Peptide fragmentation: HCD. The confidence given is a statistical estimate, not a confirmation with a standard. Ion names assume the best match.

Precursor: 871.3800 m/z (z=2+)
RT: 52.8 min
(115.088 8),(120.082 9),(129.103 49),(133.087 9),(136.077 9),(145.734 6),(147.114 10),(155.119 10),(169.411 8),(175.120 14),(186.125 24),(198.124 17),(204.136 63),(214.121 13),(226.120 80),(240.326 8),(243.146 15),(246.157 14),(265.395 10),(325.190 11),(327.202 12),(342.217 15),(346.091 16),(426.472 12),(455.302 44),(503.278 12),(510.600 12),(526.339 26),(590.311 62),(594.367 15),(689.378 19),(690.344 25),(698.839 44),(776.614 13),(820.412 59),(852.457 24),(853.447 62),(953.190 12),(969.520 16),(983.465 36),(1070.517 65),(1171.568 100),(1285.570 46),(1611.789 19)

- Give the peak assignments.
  [(136.077, "immonium Y"), (175.120, "y_1"), (246.157, "y_2"), (346.091, "b_3"), (503.278, "y_4"), (590.311, "y_5"), (689.378, "y_6"), (698.839, "y_12^2"), (820.412, "y_7"), (1070.517, "y_9"), (1171.568, "y_10")]

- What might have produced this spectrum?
  DDDPQTSYMVSAWAR
Match probability: 0.90